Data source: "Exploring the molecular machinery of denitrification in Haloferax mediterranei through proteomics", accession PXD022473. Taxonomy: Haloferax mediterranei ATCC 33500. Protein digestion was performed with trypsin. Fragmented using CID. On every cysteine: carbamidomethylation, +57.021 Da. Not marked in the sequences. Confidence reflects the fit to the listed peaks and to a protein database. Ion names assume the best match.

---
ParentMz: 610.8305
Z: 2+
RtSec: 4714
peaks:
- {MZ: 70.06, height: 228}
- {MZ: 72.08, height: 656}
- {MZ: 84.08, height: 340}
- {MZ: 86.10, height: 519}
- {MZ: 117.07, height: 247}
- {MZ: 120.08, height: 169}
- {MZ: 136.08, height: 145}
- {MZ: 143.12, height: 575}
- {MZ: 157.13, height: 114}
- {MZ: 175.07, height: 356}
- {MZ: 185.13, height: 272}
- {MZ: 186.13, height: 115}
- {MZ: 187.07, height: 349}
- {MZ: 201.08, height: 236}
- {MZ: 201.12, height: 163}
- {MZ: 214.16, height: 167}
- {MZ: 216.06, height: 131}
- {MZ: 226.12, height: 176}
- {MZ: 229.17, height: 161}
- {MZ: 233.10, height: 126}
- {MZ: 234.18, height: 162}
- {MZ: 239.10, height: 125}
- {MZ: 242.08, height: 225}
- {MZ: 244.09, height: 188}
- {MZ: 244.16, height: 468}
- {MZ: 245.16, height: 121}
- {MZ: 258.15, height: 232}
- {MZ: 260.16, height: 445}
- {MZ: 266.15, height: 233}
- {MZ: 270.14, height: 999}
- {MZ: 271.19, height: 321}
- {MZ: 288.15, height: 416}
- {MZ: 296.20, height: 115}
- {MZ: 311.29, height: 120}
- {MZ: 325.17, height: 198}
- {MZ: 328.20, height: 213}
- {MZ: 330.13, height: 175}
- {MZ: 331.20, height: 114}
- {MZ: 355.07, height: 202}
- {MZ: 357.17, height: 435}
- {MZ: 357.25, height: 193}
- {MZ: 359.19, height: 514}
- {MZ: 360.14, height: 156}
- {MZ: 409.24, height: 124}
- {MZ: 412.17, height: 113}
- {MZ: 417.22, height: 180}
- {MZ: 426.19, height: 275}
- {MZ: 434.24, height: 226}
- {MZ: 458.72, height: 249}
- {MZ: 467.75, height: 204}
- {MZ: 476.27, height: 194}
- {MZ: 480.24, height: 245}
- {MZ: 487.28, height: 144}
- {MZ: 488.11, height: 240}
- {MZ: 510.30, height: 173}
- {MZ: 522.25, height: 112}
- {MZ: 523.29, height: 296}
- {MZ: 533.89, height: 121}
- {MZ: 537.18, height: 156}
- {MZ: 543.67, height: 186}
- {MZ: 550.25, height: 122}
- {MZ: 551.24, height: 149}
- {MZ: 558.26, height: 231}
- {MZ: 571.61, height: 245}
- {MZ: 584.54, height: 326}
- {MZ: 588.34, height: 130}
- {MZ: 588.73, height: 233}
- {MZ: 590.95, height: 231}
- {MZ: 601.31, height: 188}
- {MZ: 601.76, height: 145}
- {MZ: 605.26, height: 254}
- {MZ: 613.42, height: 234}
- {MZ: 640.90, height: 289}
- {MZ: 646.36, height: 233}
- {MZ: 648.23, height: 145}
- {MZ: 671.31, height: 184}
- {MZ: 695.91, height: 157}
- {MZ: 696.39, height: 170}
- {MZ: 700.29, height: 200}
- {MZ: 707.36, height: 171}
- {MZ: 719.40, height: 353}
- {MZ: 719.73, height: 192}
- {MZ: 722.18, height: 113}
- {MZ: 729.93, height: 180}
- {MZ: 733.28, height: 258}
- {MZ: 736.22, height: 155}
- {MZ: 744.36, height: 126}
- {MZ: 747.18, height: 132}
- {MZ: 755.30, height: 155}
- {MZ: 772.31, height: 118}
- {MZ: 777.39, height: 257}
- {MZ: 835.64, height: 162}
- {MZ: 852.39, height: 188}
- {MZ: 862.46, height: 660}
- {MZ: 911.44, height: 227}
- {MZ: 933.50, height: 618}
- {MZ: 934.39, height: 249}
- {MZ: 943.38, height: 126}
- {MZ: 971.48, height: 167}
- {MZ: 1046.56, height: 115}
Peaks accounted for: 244.16 -> y2 +PK, 357.25 -> y3 +I, 862.46 -> y8, 933.50 -> y9 +A, 175.07 -> b2 +SS, 288.15 -> b3 +L, 359.19 -> b4 +A, 777.39 -> b8, 270.14 -> b3-H2O, 260.16 -> a3, 331.20 -> a4, 70.06 -> imm(P), 72.08 -> imm(V), 86.10 -> imm(L/I), 120.08 -> imm(F)
Best match: SSLAGVFDSIPK
Conf.: 0.99
Elemental formula: C55H89N13O18 | Calculated mass: 1219.6449 Da | Mass error: +1.3 ppm | Matched intensity: 28% | Bonds covered: 6 of 11 | Protein's organism: Haloferax mediterranei